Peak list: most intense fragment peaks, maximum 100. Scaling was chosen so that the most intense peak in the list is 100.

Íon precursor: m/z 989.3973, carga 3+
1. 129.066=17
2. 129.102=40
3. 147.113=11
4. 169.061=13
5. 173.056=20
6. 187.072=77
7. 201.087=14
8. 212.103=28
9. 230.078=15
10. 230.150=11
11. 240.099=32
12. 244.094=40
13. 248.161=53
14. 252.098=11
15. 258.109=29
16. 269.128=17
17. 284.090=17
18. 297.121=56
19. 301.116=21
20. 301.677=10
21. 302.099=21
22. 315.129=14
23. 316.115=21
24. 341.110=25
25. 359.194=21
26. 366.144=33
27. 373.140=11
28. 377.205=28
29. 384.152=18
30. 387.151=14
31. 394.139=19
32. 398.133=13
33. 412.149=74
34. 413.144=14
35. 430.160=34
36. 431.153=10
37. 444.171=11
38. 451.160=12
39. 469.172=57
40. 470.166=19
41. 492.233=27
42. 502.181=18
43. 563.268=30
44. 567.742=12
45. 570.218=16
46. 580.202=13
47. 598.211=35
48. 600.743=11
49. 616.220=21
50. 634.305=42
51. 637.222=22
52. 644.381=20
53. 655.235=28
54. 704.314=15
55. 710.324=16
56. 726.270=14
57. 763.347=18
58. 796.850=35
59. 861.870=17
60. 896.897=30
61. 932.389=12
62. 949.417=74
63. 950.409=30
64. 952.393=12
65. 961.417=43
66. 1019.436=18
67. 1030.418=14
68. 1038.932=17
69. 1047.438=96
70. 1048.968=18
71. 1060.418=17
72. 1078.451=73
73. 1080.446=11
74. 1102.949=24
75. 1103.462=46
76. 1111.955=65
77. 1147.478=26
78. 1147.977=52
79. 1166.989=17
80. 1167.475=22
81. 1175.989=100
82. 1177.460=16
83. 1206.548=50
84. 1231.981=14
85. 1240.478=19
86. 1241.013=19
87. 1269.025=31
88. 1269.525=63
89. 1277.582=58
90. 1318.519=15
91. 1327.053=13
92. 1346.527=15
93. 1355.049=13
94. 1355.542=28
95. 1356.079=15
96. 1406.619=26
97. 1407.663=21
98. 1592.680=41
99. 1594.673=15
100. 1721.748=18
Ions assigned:
- 147.11: y1 +K
- 248.16: y2 +T
- 377.21: y3 +E
- 492.23: y4 +D
- 563.27: y5 +A
- 634.31: y6 +A
- 763.35: y7 +E
- 949.42: y9 +GE
- 1078.45: y10 +E
- 1206.55: y11 +K
- 1277.58: y12 +A
- 1406.62: y13 +E
- 1592.68: y15 +GE
- 796.85: y15^2
- 1721.75: y16 +E
- 896.90: y17^2 +A
- 961.42: y18^2 +E
- 1047.44: y20^2 +GD
- 1111.96: y21^2 +E
- 1147.48: y22^2 +A
- 1175.99: y23^2 +G
- 1269.03: y25^2 +GE
- 1355.05: y27^2 +GD
- 187.07: b2 +EG
- 258.11: b3 +A
- 315.13: b4 +G
- 430.16: b5 +D
- 616.22: b7 +GE
- 129.10: y1-H2O
- 230.15: y2-H2O
- 359.19: y3-H2O
- 932.39: y9-NH3
- 952.39: y18-H2O^2
- 1038.93: y20-NH3^2
- 1102.95: y21-H2O^2
- 1103.46: y21-NH3^2
- 1166.99: y23-H2O^2
- 1167.48: y23-NH3^2
- 1231.98: y24-NH3^2
- 1346.53: y27-NH3^2
- 169.06: b2-H2O
- 240.10: b3-H2O
- 297.12: b4-H2O
- 412.15: b5-H2O
- 469.17: b6-H2O
- 598.21: b7-H2O
- 655.24: b8-H2O
- 726.27: b9-H2O
- 129.07: int(GA)
- 173.06: int(GD)
- 201.09: int(AE)
- 230.08: int(GDG)
- 244.09: int(AGD)
- 284.09: int(DGE-H2O)
- 301.12: int(GAGD)
- 302.10: int(DGE)
- 316.12: int(DEA)
- 387.15: int(EGAE)
- 1147.98: y22^2 iso1
- 1269.53: y25^2 iso1
- 1355.54: y27^2 iso1
Proposed peptide: EGAGDGEGAEGDEAEGEEAKEGEEAADETK (99%)
Modifications: none
Chemical formula: C115H176N32O60
Theoretical neutral mass: 2965.1705 Da
Cleavages seen: 24 of 29
Precursor neutral mass: 2965.170 Da
Order not fixed by the main ion series: E1-G2, G6-E7, G11-D12, G16-E17, G22-E23

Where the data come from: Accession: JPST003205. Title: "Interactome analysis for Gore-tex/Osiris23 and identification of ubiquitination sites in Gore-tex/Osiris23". Species of origin: Drosophila melanogaster. Sample details: strain: Schneider 2 (S2) cells; material: cultured cells; medium: Sf-900II serum-free medium. Proteins were cut into peptides with trypsin.